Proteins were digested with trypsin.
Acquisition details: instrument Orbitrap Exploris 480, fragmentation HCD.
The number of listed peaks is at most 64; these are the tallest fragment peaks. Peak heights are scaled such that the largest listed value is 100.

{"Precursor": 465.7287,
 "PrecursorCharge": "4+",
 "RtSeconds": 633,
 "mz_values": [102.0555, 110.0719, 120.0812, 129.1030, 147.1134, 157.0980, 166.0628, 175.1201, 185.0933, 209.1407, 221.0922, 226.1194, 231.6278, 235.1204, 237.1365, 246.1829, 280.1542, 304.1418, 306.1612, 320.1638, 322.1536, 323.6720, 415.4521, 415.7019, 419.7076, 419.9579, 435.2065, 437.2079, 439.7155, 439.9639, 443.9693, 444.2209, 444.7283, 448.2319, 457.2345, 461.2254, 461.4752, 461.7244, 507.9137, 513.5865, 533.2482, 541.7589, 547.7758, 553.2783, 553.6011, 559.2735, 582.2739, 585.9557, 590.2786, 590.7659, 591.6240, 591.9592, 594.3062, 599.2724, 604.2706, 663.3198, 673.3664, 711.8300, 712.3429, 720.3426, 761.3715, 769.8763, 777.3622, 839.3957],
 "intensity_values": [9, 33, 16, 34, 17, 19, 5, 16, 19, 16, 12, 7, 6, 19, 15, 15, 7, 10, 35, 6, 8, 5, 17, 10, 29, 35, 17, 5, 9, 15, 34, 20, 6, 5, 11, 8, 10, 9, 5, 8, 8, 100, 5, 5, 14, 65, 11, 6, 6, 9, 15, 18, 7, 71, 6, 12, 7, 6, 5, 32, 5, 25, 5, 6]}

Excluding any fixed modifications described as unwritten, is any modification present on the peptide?
No reportable modification.

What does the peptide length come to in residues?
Number of residues: 15.

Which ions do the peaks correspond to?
{"y8 2+": 541.7589, "y9 2+": 599.2724, "y13 3+": 559.2735, "y13 4+ 13C": 419.9579, "y2": 306.1612, "y14 4+": 443.9693, "imm. H": 110.0719, "y11 2+": 720.3426, "y13 4+": 419.7076, "y12 2+": 769.8763, "y14 4+ 13C": 444.2209, "a2": 157.0980, "internal PH": 235.1204, "b2": 185.0933, "y14 3+ 13C": 591.9592, "y3": 435.2065, "y1": 175.1201, "imm. F": 120.0812, "internal HV-CO": 209.1407, "internal HV": 237.1365, "y14 3+": 591.6240, "y10 2+": 663.3198, "y4": 582.2739, "parent-NH3 4+": 461.4752, "b3-H2O": 304.1418, "parent-NH3 4+ 13C": 461.7244, "imm. E": 102.0555, "parent-H2O 4+": 461.2254, "y8-NH3 2+": 533.2482, "y12 3+": 513.5865, "b3": 322.1536, "y11-NH3 2+": 711.8300, "internal PHVN": 448.2319, "b6-NH3 2+": 323.6720}

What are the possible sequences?
SPHVNKDSREQFEMR (high)